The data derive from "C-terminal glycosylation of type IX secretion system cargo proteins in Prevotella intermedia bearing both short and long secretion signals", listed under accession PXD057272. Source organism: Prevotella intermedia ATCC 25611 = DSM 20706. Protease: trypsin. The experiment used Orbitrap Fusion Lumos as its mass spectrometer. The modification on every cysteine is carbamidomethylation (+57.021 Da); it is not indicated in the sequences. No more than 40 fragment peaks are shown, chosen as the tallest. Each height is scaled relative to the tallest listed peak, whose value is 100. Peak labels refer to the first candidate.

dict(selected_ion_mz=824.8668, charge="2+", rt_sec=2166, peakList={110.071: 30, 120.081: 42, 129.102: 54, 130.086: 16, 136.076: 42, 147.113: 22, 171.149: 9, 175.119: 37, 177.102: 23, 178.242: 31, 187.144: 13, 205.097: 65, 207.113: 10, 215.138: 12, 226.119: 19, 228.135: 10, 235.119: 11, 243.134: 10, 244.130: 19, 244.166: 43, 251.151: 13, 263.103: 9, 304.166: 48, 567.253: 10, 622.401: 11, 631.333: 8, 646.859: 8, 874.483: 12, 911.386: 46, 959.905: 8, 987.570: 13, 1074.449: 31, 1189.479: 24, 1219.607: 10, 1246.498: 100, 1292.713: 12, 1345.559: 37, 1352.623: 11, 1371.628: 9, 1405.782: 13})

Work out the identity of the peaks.
175.12 (y1 +R), 567.25 (y4 +NYD), 911.39 (y7 +SQE), 1074.45 (y8 +Y), 1189.48 (y9 +D), 1246.50 (y10 +G), 1345.56 (y11 +V), 205.10 (b2 +GF), 304.17 (b3 +V), 177.10 (a2), 120.08 (Imm-F), 136.08 (Imm-Y)

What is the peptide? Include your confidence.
{"GFVVGDYSQENYDR": 0.99}

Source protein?
Isoleucine--tRNA ligase (ileS, A0A2M8M457), residues 631 to 644.

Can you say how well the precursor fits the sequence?
Since the calculated m/z is 824.8655, the error works out to +1.5 ppm.

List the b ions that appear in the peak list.
b2 and b3.